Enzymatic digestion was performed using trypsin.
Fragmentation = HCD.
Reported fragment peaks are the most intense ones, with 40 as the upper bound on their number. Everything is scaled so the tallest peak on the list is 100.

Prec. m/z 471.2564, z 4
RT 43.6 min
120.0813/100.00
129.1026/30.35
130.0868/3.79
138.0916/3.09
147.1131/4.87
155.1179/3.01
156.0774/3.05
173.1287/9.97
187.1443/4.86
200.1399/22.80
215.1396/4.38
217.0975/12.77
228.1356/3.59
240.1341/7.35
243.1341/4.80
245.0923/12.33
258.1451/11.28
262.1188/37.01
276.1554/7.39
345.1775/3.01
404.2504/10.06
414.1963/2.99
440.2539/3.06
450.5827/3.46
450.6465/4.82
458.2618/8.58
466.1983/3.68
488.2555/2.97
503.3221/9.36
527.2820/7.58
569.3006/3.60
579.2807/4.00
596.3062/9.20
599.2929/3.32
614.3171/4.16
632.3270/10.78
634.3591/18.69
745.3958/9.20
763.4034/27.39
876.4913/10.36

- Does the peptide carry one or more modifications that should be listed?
  Modifications to report: none.

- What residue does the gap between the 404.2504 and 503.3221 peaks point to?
  The gap equals 99.0717 and corresponds to valine (V), which has a residue mass of 99.0684.

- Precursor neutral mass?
  The expression (m/z − 1.00728) × 4 evaluates to 1880.996 Da.

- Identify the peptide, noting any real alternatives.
  DKTLSSIFNIEMVKEK
Certainty: confident, 99%

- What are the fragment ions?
  - y1, 147.11
- y2, 276.16
- y3, 404.25
- y4, 503.32
- y5, 634.36
- y6, 763.40
- y7, 876.49
- y9++, 569.30
- b3, 345.18
- b4, 458.26
- b6, 632.33
- y1-H2O, 129.10
- y1-NH3, 130.09
- y2-H2O, 258.15
- b4-H2O, 440.25
- b5-H2O, 527.28
- b6-H2O, 614.32
- int(TL-CO), 187.14
- int(NI-CO), 200.14
- int(TL), 215.14
- int(NI), 228.14
- int(IE), 243.13
- int(FN), 262.12
- int(EMVK), 488.26
- imm(F), 120.08

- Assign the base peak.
  The annotation at m/z 120.0813 is imm(F), which stands for the immonium ion of phenylalanine.

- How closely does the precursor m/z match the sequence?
  Using the theoretical m/z of 471.2552, one obtains an error of +2.5 ppm.